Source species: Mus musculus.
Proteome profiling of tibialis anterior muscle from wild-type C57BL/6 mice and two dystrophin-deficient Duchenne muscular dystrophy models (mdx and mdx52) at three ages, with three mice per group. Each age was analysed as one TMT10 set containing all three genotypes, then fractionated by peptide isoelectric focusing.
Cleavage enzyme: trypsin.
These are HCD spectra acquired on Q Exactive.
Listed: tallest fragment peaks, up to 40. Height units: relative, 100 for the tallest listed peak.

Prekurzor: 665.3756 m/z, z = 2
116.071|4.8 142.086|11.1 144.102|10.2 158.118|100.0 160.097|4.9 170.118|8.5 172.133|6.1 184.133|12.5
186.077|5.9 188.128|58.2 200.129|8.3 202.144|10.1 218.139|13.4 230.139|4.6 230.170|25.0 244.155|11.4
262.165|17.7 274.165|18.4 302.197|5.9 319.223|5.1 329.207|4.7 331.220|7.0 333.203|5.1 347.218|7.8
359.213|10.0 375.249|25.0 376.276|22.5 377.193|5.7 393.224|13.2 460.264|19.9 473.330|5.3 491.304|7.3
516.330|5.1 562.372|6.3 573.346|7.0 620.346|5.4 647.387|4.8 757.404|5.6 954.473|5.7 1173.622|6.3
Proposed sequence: (tmt)-ETLHEDK(tmt)
Conf.: high
Chemical formula: C52[13C]8H98N12[15N]2O19 | Calculated mass: 1328.7342 Da | Precursor error: +1.9 ppm | Share of listed intensity explained: 22% | Protein match: Transport and Golgi organization protein 1 homolog (Mia3, Q8BI84) | Protein positions: 523-529 | Taxon: Mus musculus | Neutral mass: 1328.737 Da | Order taken from the database: none
Fragment ions: 230.170: tag ion; 376.276: y1+; 460.264: b2+; 359.213: b1+; 491.304: y2+; 573.346: b3+; 331.220: a1+; 954.473: b6+; 757.404: y4+; 620.346: y3+